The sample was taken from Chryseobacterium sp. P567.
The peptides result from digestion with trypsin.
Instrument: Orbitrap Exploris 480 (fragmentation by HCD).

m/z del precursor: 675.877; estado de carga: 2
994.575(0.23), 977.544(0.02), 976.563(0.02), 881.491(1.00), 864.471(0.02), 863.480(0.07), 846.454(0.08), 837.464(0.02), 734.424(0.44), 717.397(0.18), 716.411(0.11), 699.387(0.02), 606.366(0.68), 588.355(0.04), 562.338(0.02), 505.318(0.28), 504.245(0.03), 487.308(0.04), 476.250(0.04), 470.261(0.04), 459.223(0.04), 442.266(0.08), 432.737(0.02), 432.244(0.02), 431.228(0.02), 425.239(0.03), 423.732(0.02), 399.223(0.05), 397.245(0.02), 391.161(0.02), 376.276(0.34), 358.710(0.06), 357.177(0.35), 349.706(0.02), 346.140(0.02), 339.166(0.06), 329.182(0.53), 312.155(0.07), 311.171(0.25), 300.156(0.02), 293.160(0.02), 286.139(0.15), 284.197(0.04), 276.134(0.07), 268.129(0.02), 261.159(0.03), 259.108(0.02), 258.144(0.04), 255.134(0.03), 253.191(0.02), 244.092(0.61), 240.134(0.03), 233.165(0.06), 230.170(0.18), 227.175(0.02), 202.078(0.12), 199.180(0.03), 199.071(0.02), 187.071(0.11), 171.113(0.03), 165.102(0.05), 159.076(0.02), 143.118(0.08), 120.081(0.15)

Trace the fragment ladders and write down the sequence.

The 2+ precursor at m/z 675.877 corresponds to a neutral mass of 1349.739 Da.

Starting from water plus a proton (19.018), the y series reads from the C-terminus:
y1 376.276: +357.258 = K(+229.16)
y2 505.318: +129.042 = E
y3 606.366: +101.048 = T
y4 734.424: +128.058 = Q
y5 881.491: +147.067 = F
y6 994.575: +113.084 = L/I
Mass difference, last y ion to MH+: 356.17 = a stretch that the mass alone does not identify

The b ladder begins at 1.007 (a proton) and is read from the N-terminus:
b 187.071: +186.064 = a gap that could be W, or A + D, or E + G
b 244.092: +57.021 = G
b 357.177: +113.085 = L/I
b 470.261: +113.084 = L/I

Putting the steps together: (186.064 Da)GLLFQTEK[+229.1629]. This is not a full sequence. L = Leu or Ile.

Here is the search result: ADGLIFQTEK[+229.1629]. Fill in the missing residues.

- AD: calculated 186.064, observed 186.064
Whole peptide: calculated 1349.739 Da, measured 1349.739.

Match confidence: 0.99
Annotation: 881.49 [y5] | 606.37 [y3] | 244.09 [b3] | 329.18 [a4] | 734.42 [y4] | 357.18 [b4] | 376.28 [y1] | 505.32 [y2] | 994.58 [y6] | 230.17 [intact tag] | 717.40 [y4-17] | 120.08 [immonium F] | 286.14 [internal DGL] | 716.41 [y4-18] | 187.07 [b2] | 442.27 [a5] | 143.12 [internal GL-28] | 863.48 [y5-18] | 276.13 [internal FQ] | 233.17 [internal IF-28] | 339.17 [b4-18] | 399.22 [internal DGLI] | 470.26 [b5] | 284.20 [internal GLI] | 588.36 [y3-18] | 487.31 [y2-18] | 171.11 [internal GL] | 199.18 [internal LI-28] | 261.16 [internal IF] | 864.47 [y5-17] | 432.24 [y5-18(2+)] | 977.54 [y6-17] | 159.08 [a2] | 976.56 [y6-18] | 227.18 [internal LI] | 432.74 [y5-17(2+)]